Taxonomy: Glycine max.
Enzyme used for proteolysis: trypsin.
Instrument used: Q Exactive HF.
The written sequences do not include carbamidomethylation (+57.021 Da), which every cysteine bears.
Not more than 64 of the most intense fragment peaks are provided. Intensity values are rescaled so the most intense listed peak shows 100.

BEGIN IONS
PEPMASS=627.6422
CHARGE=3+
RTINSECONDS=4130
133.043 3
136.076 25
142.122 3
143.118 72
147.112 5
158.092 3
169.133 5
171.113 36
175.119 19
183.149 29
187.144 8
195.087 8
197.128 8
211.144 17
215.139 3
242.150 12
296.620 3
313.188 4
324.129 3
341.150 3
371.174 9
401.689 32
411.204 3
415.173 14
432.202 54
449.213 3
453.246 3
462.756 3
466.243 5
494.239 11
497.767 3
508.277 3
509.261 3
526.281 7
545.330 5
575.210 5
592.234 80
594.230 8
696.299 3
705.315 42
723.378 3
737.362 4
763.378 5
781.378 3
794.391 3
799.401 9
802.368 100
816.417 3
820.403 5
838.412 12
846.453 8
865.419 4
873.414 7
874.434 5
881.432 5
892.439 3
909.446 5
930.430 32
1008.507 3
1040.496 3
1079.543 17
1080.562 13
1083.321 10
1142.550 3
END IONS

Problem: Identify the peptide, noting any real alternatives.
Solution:
1. GLADHKDTLGAPLCPCR	0.99

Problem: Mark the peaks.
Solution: y6 at 802.368 | y4 at 592.234 | a2 at 143.118 | y3 at 432.202 | y5 at 705.315 | b2 at 171.113 | y6++ at 401.689 | y8 at 930.430 | internal PL-CO at 183.149 | y1 at 175.119 | internal PL at 211.144 | b11 at 1079.543 | y3-NH3 at 415.173 | b3 at 242.150 | b8 at 838.412 | b5 at 494.239 | internal PLC at 371.174 | internal TL-H2O at 197.128 | internal TL-CO at 187.144 | y7 at 873.414 | y14++ at 820.403 | a5 at 466.243 | y4-NH3 at 575.210 | b7 at 737.362 | b10 at 1008.507 | y4++ at 296.620 | imm C(cam) at 133.043 | internal TL at 215.139 | y1-NH3 at 158.092 | internal ADH at 324.129

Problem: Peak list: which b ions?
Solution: b2, b3, b5, b7, b8, b10 and b11.

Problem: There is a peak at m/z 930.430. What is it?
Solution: At m/z 930.430 the ion is y8, which denotes the last 8 residues (GAPLCPCR), charge 1+.

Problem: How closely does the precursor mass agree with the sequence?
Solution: The computed m/z is 627.6417; the error is therefore +0.8 ppm.

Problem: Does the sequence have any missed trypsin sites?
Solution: 1, namely after K6.